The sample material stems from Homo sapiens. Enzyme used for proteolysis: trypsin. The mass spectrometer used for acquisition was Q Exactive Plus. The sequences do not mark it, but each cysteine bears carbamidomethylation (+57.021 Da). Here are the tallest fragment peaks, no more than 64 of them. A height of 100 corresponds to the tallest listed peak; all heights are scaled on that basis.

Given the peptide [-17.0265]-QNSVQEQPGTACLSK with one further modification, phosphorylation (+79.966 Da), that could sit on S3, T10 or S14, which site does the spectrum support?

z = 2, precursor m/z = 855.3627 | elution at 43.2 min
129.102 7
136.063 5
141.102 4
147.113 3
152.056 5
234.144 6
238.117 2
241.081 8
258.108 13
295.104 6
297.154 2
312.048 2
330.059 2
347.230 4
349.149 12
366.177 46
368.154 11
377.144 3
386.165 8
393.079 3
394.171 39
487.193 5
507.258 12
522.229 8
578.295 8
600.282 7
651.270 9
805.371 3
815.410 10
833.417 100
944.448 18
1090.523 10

The site is S3, that is, [-17.0265]-QNS[+79.9663]VQEQPGTACLSK. Putting the modification on S3 matches b3 at 393.079, y8 at 833.417 and y10 at 1090.523; putting it on T10 does not. Looking at y4 at 507.258, y8 at 833.417 and y10 at 1090.523, the match is with S3, not with S14.

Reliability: 0.99
Interpreted peaks: y1 = 147.113 | y2 = 234.144 | y3 = 347.230 | y4 = 507.258 | y5 = 578.295 | y8 = 833.417 | y10 = 1090.523 | b3 = 393.079 | y1-H2O = 129.102 | y8-H2O = 815.410 | y9-NH3 = 944.448 | b3-H3PO4 = 295.104 | b4-H3PO4 = 394.171 | b5-H3PO4 = 522.229 | b6-H3PO4 = 651.270 | int QE = 258.108 | int QEQ-H2O = 368.154 | int QEQ = 386.165 | int PGTAC = 487.193 | int PGTACL = 600.282